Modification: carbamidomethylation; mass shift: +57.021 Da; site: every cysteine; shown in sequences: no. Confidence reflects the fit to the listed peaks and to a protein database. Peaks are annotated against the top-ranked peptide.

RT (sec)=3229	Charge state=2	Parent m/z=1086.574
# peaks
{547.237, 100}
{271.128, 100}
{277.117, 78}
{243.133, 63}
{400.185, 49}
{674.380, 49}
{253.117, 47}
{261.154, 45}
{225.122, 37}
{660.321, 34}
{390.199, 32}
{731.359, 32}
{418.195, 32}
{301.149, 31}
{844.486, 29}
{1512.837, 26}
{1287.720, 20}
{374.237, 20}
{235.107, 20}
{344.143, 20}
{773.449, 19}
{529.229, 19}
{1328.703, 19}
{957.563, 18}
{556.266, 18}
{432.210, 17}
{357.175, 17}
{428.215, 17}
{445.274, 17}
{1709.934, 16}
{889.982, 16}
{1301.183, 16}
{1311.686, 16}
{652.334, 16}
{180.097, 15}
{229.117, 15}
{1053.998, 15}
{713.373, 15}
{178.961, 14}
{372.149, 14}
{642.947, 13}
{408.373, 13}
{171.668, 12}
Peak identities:
* 261.154 = y2
* 374.237 = y3
* 445.274 = y4
* 674.380 = y6
* 773.449 = y7
* 844.486 = y8
* 957.563 = y9
* 1328.703 = y12
* 1512.837 = y14
* 271.128 = b2
* 418.195 = b3
* 547.237 = b4
* 660.321 = b5
* 731.359 = b6
* 1311.686 = y12-NH3
* 253.117 = b2-H2O
* 400.185 = b3-H2O
* 529.229 = b4-H2O
* 243.133 = a2
* 390.199 = a3
* 277.117 = int. FE
* 301.149 = int. TQA
* 357.175 = int. NEI
* 372.149 = int. QNE
* 428.215 = int. NEIA
Sequence: [Acetyl]-EVFEIALQNEIAVTQAINK
Certainty: 85%
Competing matches: none found
Modifications: acetylation on the N-terminus
Chemical formula: C97H158N24O32
Monoisotopic mass: 2171.1474 Da
Matched intensity: 75%
Protein: Ferritin (Fjoh_0690, A5FM49)

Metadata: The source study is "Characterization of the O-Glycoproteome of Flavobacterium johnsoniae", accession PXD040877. Taxonomy: Flavobacterium johnsoniae UW101. The sample: strain: UW101; material: soluble fraction; extract: SDS-PAGE gel bands, trypsin digest. Protein cleavage by trypsin. Which instrument? Orbitrap Fusion Lumos.